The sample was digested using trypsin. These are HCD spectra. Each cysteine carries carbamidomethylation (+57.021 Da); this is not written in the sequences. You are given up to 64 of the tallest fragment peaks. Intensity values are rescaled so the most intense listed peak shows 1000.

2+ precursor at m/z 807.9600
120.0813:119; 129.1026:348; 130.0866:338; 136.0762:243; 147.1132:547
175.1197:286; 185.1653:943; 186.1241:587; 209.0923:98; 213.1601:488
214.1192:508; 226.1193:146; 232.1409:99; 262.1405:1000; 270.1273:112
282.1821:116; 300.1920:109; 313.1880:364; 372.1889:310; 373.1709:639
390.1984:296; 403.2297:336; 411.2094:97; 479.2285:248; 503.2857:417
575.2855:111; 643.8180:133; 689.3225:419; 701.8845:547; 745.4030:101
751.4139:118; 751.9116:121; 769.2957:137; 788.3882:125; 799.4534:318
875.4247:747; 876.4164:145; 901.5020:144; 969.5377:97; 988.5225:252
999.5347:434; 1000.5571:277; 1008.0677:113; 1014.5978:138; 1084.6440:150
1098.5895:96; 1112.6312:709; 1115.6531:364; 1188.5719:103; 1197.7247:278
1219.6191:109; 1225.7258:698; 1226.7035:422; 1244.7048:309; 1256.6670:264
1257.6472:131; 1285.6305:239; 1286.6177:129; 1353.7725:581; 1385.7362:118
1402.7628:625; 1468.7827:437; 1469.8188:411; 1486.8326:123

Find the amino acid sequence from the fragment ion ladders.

The neutral mass of the precursor (m/z 807.9600, 2+) is 1613.905 Da.

With water plus a proton (19.018) as the starting point, the y ladder from the C-terminus reads:
y1 147.1132: +128.0954 = K
y2 262.1405: +115.0273 = D
y3 390.1984: +128.0579 = Q
y4 503.2857: +113.0873 = L/I
y6 745.4030: +242.1173 = possibly E + L/I, or N + Q (order not shown)
y7 901.5020: +156.0990 = R
y8 1014.5978: +113.0958 = L/I
y9 1115.6531: +101.0553 = T
y10 1244.7048: +129.0517 = E
y12 1402.7628: +158.0580 = possibly A + S, or G + T (order not shown)
MH+ - last y ion: 212.15 = possibly L/I + V (order not shown)

With a proton (1.007) as the starting point, the b ladder from the N-terminus reads:
b2 213.1601: +212.1528 = possibly L/I + V (order not shown)
b3 300.1920: +87.0319 = S
b 999.5347: +699.3427 = an unread stretch
b 1112.6312: +113.0965 = L/I
b 1225.7258: +113.0946 = L/I
b 1353.7725: +128.0467 = Q
b 1468.7827: +115.0102 = D
Step from the final b ion to the whole peptide (MH+ - H2O): 128.12 = K

b 300.1920 plus y 1244.7048 differs from the neutral mass plus two protons by 71.02 = A
b 999.5347 plus y 745.4030 differs from the neutral mass plus two protons by 129.02 = E

Partial sequence: [212.1528]SAETLRELLQDK. Read L as L or I.

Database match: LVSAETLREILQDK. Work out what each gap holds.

LV weighs 212.152, for the gap of 212.1528.
The peptide's calculated mass is 1613.899 Da.

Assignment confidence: 99%
Fragment matches: 129.1026 [y1-H2O]; 130.0866 [y1-NH3]; 147.1132 [y1]; 185.1653 [a2]; 213.1601 [b2]; 262.1405 [y2]; 282.1821 [b3-H2O]; 300.1920 [b3]; 372.1889 [y3-H2O]; 373.1709 [y3-NH3]; 390.1984 [y3]; 503.2857 [y4]; 701.8845 [y12^2+]; 745.4030 [y6]; 751.4139 [y13^2+]; 751.9116 [y13^2+ M+1]; 799.4534 [precursor-NH3^2+]; 901.5020 [y7]; 999.5347 [b9]; 1014.5978 [y8]; 1084.6440 [a10]; 1112.6312 [b10]; 1115.6531 [y9]; 1197.7247 [a11]; 1225.7258 [b11]; 1244.7048 [y10]; 1353.7725 [b12]; 1385.7362 [y12-NH3]; 1402.7628 [y12]; 1468.7827 [b13]